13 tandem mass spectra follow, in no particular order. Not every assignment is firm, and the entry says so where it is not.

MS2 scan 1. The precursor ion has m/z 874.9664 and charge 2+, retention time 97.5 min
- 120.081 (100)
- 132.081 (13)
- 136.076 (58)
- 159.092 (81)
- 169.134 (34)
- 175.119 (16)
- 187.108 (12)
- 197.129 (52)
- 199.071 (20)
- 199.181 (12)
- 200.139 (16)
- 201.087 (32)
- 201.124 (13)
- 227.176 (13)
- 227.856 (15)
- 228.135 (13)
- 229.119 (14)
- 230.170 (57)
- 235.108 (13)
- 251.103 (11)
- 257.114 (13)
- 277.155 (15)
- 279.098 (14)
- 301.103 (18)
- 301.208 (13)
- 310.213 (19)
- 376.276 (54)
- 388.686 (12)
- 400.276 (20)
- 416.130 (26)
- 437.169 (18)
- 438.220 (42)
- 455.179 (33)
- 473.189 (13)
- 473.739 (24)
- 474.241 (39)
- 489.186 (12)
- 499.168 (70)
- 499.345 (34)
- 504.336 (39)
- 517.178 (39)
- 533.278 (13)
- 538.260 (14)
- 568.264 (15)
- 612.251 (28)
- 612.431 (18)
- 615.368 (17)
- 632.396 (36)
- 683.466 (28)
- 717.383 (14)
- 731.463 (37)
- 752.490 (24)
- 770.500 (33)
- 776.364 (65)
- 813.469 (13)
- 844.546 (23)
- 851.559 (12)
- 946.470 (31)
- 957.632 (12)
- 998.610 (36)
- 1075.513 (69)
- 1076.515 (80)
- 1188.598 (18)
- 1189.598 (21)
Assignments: no ion series assigned
Top hit: unknown

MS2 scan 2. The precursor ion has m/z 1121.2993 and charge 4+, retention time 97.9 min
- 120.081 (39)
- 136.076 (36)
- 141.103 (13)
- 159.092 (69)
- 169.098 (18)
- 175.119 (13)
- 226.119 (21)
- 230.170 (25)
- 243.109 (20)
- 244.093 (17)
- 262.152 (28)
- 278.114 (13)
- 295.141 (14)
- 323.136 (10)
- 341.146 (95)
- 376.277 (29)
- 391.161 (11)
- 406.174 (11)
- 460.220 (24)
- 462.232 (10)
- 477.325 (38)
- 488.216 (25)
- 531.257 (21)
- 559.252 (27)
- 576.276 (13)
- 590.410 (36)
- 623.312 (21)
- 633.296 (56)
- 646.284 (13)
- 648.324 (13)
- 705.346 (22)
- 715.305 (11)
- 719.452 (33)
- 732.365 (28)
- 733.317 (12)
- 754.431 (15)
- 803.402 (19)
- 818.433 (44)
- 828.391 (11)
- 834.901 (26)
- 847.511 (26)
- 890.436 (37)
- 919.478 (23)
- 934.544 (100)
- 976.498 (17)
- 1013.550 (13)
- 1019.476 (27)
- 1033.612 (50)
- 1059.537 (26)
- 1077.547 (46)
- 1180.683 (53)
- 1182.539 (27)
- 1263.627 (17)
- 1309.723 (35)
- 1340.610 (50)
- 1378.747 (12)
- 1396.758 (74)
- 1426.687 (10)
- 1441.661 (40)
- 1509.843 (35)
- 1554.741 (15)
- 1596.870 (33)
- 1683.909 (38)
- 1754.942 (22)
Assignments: no ion series assigned
Top hit: none found

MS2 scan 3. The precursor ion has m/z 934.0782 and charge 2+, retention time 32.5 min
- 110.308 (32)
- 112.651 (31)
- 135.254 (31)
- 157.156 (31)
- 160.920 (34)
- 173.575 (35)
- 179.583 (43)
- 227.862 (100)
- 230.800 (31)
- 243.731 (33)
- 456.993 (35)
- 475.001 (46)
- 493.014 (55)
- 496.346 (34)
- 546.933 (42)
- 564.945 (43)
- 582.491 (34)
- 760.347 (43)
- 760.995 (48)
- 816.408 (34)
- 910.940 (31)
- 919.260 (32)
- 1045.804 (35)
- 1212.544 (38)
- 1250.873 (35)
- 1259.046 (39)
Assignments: no ion series assigned
Top hit: no reliable match

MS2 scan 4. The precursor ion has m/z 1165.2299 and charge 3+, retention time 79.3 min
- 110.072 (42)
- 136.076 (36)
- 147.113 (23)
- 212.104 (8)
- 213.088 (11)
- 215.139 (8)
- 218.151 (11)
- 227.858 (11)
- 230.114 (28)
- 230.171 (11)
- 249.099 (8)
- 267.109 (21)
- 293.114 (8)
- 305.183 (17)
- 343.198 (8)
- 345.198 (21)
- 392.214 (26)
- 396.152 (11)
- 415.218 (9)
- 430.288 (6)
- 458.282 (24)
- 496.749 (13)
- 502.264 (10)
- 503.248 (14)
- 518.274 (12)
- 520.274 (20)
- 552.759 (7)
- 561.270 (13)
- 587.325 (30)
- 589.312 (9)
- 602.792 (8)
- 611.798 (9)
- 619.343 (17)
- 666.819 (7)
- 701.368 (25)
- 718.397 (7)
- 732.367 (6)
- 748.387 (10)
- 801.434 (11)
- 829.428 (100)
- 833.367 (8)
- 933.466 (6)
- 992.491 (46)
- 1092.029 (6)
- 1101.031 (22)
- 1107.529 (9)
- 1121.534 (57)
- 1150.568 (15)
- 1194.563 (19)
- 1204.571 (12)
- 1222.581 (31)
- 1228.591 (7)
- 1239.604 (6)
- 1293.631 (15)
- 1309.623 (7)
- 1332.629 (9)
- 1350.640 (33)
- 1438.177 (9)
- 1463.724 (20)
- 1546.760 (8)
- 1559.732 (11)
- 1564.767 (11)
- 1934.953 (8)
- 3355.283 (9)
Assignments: no ion series assigned
Top hit: not identified

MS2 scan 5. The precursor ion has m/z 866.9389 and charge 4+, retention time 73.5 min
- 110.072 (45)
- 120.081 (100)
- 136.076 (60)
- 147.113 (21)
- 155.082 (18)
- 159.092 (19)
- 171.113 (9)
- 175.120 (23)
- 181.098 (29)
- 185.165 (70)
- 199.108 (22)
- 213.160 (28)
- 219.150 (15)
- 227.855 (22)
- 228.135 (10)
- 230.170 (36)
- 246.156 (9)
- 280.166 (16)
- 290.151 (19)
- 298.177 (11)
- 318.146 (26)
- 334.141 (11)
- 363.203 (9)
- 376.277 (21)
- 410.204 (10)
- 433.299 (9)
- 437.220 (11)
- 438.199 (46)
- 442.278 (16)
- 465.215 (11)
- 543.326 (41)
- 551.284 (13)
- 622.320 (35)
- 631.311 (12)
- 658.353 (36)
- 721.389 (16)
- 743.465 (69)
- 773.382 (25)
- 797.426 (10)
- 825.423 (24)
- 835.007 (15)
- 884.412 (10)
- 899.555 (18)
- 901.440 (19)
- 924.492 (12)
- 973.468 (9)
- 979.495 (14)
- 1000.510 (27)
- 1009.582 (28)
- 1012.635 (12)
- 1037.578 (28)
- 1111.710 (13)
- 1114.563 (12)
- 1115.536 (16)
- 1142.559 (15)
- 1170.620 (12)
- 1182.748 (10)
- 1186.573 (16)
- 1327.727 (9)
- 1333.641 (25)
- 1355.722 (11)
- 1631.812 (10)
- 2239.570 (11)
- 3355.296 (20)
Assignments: no ion series assigned
Top hit: not identified

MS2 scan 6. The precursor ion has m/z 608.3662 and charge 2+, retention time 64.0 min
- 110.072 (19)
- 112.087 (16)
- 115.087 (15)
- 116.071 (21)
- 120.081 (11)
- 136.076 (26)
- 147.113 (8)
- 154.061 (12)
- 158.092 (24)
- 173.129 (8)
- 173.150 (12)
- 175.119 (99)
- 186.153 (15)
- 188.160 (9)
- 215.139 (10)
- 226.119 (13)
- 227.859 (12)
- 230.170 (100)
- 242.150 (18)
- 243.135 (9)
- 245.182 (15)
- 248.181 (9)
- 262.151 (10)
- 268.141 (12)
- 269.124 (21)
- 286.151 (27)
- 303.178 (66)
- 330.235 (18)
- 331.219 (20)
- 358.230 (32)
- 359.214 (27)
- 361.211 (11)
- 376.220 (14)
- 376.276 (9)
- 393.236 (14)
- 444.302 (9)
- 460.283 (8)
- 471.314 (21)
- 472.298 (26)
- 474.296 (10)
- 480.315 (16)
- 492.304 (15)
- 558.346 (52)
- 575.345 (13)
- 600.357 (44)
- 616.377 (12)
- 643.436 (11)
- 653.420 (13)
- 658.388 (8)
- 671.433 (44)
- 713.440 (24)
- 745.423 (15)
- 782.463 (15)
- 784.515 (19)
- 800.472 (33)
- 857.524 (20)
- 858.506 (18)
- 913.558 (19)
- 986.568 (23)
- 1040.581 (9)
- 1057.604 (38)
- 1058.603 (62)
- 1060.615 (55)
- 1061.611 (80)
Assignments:
- y1 +R, 175.12
- y2 +Q, 303.18
- y5 +ILE, 658.39
- y6 +S, 745.42
- y7 +L, 858.51
- b1 +(+229.16)-Q, 358.23
- b2 +L, 471.31
- b3 +S, 558.35
- b4 +I, 671.43
- b5 +L, 784.52
- b6 +E, 913.56
- y1-NH3, 158.09
- y2-NH3, 286.15
- b4-H2O, 653.42
- a1, 330.24
- a4, 643.44
- imm(R-NH3), 112.09
- tag ion, 230.17
Top hit: (+229.16)-QLSILEQR (strong)
Modified residues: a TMT 6/10/11-plex tag on the N-terminus | Explained intensity: 40% | Protein match: V-type proton ATPase subunit H (VhaSFD, Q9V3J1) | Organism: Drosophila melanogaster | Order not shown by the fragments: none

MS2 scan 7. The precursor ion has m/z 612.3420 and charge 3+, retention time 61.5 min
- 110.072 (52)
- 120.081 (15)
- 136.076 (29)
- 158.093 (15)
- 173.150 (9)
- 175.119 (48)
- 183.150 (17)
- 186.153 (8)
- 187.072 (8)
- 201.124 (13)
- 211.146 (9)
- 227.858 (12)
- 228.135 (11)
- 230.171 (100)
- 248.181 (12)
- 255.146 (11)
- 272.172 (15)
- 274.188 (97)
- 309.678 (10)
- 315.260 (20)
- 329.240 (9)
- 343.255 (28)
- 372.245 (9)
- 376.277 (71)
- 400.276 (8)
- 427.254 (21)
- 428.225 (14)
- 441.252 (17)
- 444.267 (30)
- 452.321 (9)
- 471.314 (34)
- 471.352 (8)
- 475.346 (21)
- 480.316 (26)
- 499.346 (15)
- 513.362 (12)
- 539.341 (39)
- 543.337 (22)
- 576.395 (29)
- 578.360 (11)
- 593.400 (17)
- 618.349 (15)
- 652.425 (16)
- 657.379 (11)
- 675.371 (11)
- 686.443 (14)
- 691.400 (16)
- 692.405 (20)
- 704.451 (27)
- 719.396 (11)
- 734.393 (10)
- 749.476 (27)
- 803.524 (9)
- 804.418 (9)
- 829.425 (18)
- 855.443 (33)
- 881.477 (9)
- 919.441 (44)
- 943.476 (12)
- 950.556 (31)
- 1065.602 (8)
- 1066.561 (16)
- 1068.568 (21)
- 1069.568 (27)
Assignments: no ion series assigned
Top hit: unknown

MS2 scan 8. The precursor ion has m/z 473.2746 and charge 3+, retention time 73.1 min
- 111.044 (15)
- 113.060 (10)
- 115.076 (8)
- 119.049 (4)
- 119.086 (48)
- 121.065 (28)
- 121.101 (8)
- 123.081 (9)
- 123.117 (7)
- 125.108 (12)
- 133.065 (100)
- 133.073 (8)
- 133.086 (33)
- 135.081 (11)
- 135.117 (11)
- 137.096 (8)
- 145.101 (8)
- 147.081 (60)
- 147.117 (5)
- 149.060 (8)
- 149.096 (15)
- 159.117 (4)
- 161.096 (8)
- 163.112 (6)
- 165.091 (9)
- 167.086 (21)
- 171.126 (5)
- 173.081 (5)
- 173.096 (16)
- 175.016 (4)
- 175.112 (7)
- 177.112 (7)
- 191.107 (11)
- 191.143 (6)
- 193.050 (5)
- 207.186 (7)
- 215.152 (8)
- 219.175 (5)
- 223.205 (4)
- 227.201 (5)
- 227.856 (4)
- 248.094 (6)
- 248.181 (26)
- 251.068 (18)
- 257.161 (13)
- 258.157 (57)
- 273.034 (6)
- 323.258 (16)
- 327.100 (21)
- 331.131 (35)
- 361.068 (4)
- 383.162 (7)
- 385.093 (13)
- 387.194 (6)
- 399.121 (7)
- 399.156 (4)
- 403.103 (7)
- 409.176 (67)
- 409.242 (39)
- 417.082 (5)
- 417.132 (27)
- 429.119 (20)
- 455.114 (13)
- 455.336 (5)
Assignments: no ion series assigned
Top hit: unidentified

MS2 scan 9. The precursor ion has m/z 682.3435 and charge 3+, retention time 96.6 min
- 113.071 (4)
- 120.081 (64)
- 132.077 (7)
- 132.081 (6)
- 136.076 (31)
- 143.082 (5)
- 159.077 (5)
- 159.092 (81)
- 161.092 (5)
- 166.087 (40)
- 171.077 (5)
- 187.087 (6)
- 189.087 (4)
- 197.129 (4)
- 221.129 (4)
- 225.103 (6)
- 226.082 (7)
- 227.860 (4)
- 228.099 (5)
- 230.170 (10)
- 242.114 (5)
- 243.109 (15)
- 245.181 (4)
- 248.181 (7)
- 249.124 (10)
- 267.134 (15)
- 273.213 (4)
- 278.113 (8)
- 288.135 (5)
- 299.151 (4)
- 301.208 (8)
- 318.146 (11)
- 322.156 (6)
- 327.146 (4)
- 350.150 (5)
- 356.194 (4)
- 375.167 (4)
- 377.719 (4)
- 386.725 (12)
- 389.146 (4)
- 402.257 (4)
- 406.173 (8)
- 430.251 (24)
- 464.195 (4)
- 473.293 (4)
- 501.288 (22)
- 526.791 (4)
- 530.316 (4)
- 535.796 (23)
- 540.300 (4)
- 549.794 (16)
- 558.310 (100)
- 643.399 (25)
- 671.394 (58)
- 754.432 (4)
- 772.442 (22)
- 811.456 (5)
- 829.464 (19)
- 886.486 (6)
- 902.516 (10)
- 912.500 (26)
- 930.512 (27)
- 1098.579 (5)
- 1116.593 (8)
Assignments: no ion series assigned
Top hit: no peptide assigned

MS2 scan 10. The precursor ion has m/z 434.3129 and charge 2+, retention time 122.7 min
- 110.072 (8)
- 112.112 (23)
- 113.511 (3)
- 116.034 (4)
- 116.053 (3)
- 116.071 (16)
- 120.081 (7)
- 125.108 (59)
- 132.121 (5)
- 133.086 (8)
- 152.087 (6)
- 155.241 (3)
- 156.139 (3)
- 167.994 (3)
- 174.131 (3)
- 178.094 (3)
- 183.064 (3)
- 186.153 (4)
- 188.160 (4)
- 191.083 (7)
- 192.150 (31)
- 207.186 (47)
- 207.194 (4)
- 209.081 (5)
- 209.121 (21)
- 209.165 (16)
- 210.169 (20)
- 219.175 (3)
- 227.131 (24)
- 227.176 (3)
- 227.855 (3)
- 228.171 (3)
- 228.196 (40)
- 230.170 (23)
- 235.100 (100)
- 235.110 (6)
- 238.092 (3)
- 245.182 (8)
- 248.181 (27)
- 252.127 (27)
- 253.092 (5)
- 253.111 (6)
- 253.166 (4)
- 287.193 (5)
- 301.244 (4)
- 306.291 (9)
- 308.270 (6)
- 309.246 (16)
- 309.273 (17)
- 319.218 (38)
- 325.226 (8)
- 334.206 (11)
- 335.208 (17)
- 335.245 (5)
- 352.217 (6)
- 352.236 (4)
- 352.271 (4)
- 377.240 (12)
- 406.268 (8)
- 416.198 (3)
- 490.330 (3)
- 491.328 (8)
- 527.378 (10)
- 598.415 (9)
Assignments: no ion series assigned
Top hit: unknown

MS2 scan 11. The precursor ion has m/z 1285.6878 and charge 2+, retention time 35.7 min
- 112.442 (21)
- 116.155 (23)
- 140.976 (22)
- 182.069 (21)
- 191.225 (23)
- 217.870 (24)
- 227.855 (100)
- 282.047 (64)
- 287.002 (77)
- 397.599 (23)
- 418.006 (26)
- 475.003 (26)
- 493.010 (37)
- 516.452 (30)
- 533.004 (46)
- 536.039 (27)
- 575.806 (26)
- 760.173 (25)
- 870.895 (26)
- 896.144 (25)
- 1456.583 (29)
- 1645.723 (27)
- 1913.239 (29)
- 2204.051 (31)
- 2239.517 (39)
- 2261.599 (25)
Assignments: no ion series assigned
Top hit: not identified

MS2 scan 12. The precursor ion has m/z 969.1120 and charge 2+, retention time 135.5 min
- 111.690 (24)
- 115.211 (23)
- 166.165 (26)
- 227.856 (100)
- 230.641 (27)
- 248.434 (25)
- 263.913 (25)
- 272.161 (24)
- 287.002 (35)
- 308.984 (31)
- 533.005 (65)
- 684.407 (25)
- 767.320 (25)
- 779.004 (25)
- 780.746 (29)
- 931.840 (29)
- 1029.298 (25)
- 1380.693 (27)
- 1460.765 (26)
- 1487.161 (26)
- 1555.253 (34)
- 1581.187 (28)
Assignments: no ion series assigned
Top hit: no peptide assigned

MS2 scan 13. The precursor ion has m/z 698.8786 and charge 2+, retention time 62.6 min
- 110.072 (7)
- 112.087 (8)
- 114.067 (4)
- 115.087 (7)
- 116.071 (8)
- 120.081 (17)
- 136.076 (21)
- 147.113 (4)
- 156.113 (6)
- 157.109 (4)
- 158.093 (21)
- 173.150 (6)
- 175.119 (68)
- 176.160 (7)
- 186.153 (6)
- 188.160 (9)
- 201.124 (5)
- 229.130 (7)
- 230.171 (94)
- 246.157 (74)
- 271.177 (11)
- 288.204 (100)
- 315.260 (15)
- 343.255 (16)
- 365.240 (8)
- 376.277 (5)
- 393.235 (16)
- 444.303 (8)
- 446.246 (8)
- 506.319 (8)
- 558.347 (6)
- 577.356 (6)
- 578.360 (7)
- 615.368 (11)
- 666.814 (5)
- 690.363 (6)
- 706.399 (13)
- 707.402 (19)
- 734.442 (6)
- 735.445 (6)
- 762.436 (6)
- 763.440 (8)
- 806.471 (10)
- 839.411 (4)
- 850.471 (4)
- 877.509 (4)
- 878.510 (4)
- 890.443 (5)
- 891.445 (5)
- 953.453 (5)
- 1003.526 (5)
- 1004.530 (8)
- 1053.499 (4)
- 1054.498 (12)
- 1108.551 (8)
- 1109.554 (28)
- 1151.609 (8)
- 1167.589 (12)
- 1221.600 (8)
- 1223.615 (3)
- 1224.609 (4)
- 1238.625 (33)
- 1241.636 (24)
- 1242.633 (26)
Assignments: no ion series assigned
Top hit: unknown

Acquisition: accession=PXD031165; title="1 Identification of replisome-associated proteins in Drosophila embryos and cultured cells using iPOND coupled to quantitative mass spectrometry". Species of origin: Drosophila melanogaster. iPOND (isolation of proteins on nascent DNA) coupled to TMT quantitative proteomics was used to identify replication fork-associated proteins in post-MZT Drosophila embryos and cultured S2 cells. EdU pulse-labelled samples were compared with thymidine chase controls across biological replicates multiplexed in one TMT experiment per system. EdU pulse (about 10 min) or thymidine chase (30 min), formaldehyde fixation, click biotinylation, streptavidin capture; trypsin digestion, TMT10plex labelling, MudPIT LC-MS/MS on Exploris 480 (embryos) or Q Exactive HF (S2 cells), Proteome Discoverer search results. Sample conditions: extract: iPOND streptavidin pull-down of EdU-labelled nascent chromatin; multiplexed conditions: EdU pulse and thymidine chase replicates. Protease for the digest: trypsin. The fragments were produced by HCD.